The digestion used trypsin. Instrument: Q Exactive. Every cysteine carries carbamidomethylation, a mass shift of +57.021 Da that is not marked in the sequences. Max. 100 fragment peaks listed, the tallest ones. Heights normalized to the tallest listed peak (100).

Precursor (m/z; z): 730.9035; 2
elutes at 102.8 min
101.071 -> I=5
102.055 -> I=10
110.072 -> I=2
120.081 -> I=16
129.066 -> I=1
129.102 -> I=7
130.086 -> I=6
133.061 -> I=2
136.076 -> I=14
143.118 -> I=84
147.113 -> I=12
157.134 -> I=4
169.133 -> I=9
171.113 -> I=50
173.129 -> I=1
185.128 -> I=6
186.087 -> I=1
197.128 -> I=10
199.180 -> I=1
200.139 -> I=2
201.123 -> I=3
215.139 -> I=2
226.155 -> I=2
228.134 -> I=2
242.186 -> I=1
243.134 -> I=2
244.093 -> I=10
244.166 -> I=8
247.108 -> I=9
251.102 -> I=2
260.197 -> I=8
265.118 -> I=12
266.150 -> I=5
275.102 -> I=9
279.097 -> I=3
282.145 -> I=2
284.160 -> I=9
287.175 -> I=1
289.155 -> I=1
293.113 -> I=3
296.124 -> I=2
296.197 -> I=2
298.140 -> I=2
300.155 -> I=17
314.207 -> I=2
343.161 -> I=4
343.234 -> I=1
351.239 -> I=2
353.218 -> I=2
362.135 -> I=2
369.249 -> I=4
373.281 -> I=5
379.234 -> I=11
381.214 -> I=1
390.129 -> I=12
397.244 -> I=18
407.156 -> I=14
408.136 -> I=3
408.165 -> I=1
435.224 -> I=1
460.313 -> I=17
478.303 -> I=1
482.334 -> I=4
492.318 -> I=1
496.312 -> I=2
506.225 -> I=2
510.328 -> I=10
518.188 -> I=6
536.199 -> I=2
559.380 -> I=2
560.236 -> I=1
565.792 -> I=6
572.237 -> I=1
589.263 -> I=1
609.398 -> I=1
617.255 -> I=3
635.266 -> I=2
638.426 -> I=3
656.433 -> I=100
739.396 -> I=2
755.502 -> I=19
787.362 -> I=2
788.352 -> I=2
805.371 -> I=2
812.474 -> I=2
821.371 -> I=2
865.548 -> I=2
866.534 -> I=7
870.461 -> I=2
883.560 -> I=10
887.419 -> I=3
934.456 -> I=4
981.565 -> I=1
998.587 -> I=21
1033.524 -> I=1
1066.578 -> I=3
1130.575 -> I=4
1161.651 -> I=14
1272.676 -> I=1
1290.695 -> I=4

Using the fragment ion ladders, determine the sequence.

Neutral precursor mass: 1459.792 Da, from m/z 730.9035 at charge 2+.

Take water plus a proton (19.018) as the start and read the y series from the C-terminus:
y1 147.113: +128.095 = K
y2 260.197: +113.084 = L/I
y3 373.281: +113.084 = L/I
y4 460.313: +87.032 = S
y5 559.380: +99.067 = V
y6 656.433: +97.053 = P
y7 755.502: +99.069 = V
y8 883.560: +128.058 = Q
y9 998.587: +115.027 = D
y10 1161.651: +163.064 = Y
y11 1290.695: +129.044 = E
From the final y ion to the whole peptide (MH+): 170.10 = maybe A + V, or G + L/I; order not shown

From the N-terminus, the b series, with one proton (1.007) as its origin:
b2 171.113: +170.106 = maybe A + V, or G + L/I; order not shown
b3 300.155: +129.042 = E
b? 805.371: +505.216 = a stretch that the mass alone does not identify

What the steps support is <170.106>EYDQVPVSLLK; they leave the rest open. Mass does not tell L from I, so L stands for either.

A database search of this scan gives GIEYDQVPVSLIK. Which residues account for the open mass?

- GI: calculated 170.106, observed 170.106
Peptide mass: 1459.792 Da (calculated).

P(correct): 99%
Explained peaks:
mz,ion
147.113,y1+
260.197,y2+
373.281,y3+
460.313,y4+
559.380,y5+
656.433,y6+
755.502,y7+
883.560,y8+
998.587,y9+
1161.651,y10+
1290.695,y11+
171.113,b2+
300.155,b3+
805.371,b7+
129.102,y1-H2O+
130.086,y1-NH3+
242.186,y2-H2O+
638.426,y6-H2O+
369.249,y7-H2O++
865.548,y8-H2O+
866.534,y8-NH3+
981.565,y9-NH3+
1272.676,y11-H2O+
282.145,b3-H2O+
560.236,b5-H2O+
787.362,b7-H2O+
788.352,b7-NH3+
143.118,a2+
169.133,internal-VP-CO
173.129,internal-SL-CO
197.128,internal-VP
200.139,internal-QV-CO
201.123,internal-SL
215.139,internal-IE-CO
228.134,internal-QV
243.134,internal-IE
244.093,internal-DQ
251.102,internal-YD-CO
265.118,internal-EY-CO
266.150,internal-PVS-H2O
275.102,internal-EY-H2O
279.097,internal-YD
284.160,internal-PVS
293.113,internal-EY
296.197,internal-VPV
314.207,internal-SLI
343.161,internal-DQV
397.244,internal-PVSL
407.156,internal-YDQ
506.225,internal-YDQV
510.328,internal-PVSLI
536.199,internal-EYDQ
101.071,immonium Q
102.055,immonium E
136.076,immonium Y